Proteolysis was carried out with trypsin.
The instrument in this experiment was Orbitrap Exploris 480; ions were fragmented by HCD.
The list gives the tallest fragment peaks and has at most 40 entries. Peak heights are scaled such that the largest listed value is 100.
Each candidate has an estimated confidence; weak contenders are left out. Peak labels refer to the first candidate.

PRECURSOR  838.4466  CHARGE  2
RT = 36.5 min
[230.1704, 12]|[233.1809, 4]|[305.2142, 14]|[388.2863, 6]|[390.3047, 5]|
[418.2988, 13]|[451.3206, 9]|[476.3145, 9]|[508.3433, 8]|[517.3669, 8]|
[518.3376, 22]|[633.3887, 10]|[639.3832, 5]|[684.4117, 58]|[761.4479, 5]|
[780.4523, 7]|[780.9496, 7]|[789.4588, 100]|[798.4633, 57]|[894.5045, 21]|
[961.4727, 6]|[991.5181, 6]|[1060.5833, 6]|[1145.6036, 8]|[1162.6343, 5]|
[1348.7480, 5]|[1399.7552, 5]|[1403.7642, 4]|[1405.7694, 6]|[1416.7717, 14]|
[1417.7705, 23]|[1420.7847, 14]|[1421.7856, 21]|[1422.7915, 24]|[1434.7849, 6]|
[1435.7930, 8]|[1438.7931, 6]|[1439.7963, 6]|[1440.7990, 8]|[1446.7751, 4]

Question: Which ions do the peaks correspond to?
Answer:
m/z 451.32: y1 +K(tmtpro)
m/z 508.34: y2 +G
m/z 639.38: y3 +M
m/z 894.50: y6 +PSA
m/z 518.34: b2 +(tmtpro)-GR
m/z 1060.58: y8-98
m/z 684.41: b4-98
m/z 789.46: precursor-98^2
m/z 305.21: intact tag

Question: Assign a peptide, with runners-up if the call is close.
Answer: (tmtpro)-GRPS(ph)PSAMGK(tmtpro) - near certain, 99%

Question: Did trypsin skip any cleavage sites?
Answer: Missed cleavages: none.

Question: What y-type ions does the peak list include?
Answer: y1, y2, y3 and y6.

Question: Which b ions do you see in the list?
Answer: b2.

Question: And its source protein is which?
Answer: La-related protein 4B (LARP4B, Q92615), residues 715 to 724.